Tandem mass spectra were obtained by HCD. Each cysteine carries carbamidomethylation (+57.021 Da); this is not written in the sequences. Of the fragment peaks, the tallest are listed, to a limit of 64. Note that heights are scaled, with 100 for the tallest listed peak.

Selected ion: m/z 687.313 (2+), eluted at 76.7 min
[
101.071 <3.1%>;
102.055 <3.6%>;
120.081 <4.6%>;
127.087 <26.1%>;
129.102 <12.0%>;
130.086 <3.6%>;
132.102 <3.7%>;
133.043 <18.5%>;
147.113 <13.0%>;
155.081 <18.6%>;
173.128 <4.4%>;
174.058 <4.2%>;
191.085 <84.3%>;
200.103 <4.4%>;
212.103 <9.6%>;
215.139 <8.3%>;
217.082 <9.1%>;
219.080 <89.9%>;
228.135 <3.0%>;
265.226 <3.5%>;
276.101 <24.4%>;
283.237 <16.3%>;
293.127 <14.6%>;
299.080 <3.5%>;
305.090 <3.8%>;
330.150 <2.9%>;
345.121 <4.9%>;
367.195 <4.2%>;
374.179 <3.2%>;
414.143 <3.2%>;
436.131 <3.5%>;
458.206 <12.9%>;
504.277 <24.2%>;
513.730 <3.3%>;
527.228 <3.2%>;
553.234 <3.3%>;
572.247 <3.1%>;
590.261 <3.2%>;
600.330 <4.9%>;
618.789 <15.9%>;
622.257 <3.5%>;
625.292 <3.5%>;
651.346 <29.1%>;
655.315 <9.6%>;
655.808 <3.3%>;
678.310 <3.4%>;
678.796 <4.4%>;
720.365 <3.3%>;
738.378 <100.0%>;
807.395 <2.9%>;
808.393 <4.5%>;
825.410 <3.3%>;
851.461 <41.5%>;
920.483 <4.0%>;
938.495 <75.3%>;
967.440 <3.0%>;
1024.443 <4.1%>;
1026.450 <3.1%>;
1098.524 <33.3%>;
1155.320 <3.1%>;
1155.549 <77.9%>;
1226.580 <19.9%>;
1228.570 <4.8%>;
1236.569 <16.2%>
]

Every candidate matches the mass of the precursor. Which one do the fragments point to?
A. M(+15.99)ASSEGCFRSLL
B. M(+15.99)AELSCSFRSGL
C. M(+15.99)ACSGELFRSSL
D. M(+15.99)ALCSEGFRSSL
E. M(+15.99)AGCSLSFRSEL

E
Matched fragment ions of the b and y series: 4 for A, 4 for B, 5 for C, 4 for D and 14 for E.

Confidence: near certain
Labelled peaks: 132.10: y1, 504.28: y4, 651.35: y5, 738.38: y6, 851.46: y7, 938.50: y8, 1098.52: y9, 1155.55: y10, 1226.58: y11, 219.08: b2, 276.10: b3, 436.13: b4, 1026.45: b9, 513.73: b9^2, 720.37: y6-18, 920.48: y8-18, 155.08: b2-64, 212.10: b3-64, 572.25: b6-64, 191.09: a2, 655.32: p-64^2, 678.31: p-18^2, 678.80: p-17^2, 217.08: SE internal, 305.09: GCS internal, 102.06: immonium E, 120.08: immonium F, 133.04: immonium C(cam)